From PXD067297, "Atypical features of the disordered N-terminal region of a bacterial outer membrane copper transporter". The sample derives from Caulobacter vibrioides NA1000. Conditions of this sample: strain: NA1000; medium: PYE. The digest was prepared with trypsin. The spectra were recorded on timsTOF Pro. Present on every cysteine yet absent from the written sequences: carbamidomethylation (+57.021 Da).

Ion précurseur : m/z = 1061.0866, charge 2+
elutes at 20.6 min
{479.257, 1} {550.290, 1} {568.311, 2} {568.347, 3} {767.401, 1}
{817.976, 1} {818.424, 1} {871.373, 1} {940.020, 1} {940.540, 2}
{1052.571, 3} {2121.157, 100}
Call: AATPQVAQPQPQPAPAPARPK
Chance of being right: 0.60
Observed mass: 2120.159 Da
Explained peaks: 568.347 y5, 568.311 b6, 767.401 b8, 550.290 b6-H2O, 1052.571 prec-NH3 2+, 2121.157 prec